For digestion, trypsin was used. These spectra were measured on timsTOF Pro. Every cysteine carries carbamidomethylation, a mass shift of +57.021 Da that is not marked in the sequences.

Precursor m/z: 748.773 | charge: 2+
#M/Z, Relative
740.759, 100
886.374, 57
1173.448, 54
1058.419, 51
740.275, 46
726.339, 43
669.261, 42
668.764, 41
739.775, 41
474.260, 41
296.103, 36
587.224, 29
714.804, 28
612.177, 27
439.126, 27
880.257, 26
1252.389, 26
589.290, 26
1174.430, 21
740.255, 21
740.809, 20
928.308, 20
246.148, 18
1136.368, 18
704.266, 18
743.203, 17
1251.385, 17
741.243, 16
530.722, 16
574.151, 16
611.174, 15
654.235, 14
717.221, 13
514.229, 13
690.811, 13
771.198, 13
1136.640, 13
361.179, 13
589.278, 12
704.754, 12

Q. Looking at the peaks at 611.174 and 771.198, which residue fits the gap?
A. gap=160.024; residue=cysteine (C) with carbamidomethylation; residue mass=160.031

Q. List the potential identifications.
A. CYDGDCHDLDAR [99%]

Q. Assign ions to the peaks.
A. 246.148 = y2, 361.179 = y3, 474.260 = y4, 589.290 = y5, 726.339 = y6, 886.374 = y7, 1058.419 = y9, 1173.448 = y10, 587.224 = y10++, 668.764 = y11++, 439.126 = b3, 611.174 = b5, 771.198 = b6, 1136.368 = b9, 1251.385 = b10, 296.103 = a2, 743.203 = a6, 739.775 = p-H2O++, 740.255 = p-NH3++, 669.261 = y11++ isotope, 740.275 = p-H2O++ isotope, 1252.389 = b10 isotope

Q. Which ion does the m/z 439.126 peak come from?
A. The peak at m/z 439.126 comes from b3, that is, the first 3 residues (CYD), charge 1+.

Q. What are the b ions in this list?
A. b3, b5, b6, b9 and b10.